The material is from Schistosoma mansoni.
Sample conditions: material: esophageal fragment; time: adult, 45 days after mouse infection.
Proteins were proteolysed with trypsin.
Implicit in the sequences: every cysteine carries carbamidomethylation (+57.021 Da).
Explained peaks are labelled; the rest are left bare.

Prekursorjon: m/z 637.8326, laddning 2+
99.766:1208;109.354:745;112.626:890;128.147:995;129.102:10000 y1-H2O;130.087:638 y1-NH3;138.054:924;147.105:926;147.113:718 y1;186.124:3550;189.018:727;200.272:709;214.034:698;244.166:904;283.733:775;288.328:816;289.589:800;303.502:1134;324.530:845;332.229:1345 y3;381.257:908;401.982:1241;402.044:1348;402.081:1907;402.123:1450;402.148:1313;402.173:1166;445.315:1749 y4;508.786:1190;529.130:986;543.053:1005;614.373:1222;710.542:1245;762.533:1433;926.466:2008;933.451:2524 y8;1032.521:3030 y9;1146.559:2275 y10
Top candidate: KNVDEEDIGKK
Confidence: almost certain
Alternatives: none close
Error: -0.6 ppm; Intensity explained: 39%; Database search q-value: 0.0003; Protein's organism: Schistosoma mansoni; Measured neutral mass: 1273.651 Da